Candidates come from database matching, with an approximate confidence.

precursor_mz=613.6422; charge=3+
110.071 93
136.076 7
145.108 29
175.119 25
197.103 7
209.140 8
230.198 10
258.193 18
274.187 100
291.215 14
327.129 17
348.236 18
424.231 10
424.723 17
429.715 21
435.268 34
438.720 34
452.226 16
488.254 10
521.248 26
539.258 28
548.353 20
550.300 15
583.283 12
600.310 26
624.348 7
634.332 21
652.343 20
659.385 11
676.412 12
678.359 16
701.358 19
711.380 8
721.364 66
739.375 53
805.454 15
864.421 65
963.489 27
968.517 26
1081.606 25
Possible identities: {"(itraq4)-GSYSLSHVYTPNDVR": "secure"}
Theoretical neutral mass: 1837.9081 Da; Mass error: -1.8 ppm; Share of listed intensity explained: 74%; Bonds covered: 10 of 14; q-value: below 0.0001; Species: Mus musculus
Assigned peaks:
  110.071 imm. H
  136.076 imm. Y
  145.108 cleaved tag
  175.119 y1
  274.187 y2
  327.129 internal PND
  424.231 a3
  429.715 b7-H2O++
  438.720 b7++
  452.226 b3
  488.254 b8++
  521.248 b4-H2O
  539.258 b4
  583.283 y5-NH3
  600.310 y5
  624.348 a5
  634.332 b5-H2O
  652.343 b5
  701.358 y6
  711.380 a6
  721.364 b6-H2O
  739.375 b6
  864.421 y7
  963.489 y8

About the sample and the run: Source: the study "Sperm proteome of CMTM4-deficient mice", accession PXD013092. The sample under study is from Mus musculus. Sample details: material: sperm; itraq mix: Cmtm4 knockout and wild type. The peptides come from proteins digested with trypsin. Instrument of acquisition: Q Exactive.